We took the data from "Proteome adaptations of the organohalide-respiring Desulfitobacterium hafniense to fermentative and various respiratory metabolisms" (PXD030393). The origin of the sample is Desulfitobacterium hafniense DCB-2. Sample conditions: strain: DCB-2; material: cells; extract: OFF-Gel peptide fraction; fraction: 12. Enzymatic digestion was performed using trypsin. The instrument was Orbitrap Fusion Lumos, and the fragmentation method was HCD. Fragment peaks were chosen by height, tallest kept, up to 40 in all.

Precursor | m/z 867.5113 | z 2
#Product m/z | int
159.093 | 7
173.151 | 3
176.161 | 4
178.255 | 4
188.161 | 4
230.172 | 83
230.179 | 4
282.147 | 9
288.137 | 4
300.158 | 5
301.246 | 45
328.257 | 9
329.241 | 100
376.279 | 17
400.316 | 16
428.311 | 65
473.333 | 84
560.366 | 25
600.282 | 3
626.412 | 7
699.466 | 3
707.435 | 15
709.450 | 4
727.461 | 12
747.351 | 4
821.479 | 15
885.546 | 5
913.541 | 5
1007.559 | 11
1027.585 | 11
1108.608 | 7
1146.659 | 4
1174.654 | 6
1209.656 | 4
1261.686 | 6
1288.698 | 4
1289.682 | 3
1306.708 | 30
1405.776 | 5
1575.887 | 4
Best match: (+229.16)-VVPTTWNFSPK(+229.16) - very strong
PTMs: a TMT 6/10/11-plex tag on the N-terminus and a TMT 6/10/11-plex tag on K11
Chemical formula: C77[13C]8H130N16[15N]2O20
Error: +9.4 ppm
Precursor neutral mass: 1733.008 Da
Termini: one end was not made by the enzyme
Order not shown by the fragments: none
Matched peaks: {"imm. W": 159.093, "whole tag": 230.172, "internal PTT-H2O": 282.147, "internal TW": 288.137, "internal PTT": 300.158, "a1+": 301.246, "b1+": 329.241, "y1+": 376.279, "a2+": 400.316, "b2+": 428.311, "y2+": 473.333, "y3+": 560.366, "internal PTTWN": 600.282, "b4+": 626.412, "a5+": 699.466, "y4+": 707.435, "b5-H2O+": 709.450, "b5+": 727.461, "internal PTTWNF": 747.351, "y5+": 821.479, "a6+": 885.546, "b6+": 913.541, "y6+": 1007.559, "b7+": 1027.585, "y7+": 1108.608, "a8+": 1146.659, "b8+": 1174.654, "y8+": 1209.656, "b9+": 1261.686, "y9-H2O+": 1288.698, "y9-NH3+": 1289.682, "y9+": 1306.708, "y10+": 1405.776}